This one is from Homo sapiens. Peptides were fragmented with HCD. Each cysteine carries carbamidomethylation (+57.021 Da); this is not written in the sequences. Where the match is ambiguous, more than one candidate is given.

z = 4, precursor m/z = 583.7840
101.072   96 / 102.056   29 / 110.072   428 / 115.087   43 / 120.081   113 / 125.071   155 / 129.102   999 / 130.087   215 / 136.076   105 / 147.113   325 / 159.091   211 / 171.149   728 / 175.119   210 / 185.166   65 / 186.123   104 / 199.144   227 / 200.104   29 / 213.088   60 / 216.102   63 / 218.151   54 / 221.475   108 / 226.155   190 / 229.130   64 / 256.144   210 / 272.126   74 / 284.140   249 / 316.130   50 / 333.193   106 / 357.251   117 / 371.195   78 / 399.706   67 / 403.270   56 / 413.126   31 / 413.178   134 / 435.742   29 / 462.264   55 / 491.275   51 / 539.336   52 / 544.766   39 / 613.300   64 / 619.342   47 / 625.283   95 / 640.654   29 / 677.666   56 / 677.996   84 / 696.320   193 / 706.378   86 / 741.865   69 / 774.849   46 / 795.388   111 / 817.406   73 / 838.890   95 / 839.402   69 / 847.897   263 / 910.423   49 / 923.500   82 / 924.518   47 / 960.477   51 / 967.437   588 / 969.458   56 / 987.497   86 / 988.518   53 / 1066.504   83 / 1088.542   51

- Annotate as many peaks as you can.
    102.056 imm(E)
  110.072 imm(H)
  129.102 y(1)-H2O
  130.087 y(1)-NH3
  147.113 y(1)
  159.091 imm(W)
  256.144 a(2)
  284.140 b(2)
  403.270 y(4)
  413.178 b(3)
  544.766 y(11)++
  613.300 y(12)++
  619.342 y(6)
  640.654 y(18)+++
  706.378 y(7)
  741.865 y(14)++
  838.890 y(16)-H2O++
  847.897 y(16)++
  960.477 y(18)++
  969.458 y(10)-H2O
  987.497 y(10)
  1088.542 y(11)

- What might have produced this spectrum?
  PWEPKPDWAHTGSHSSEAGKK (firm, 99%)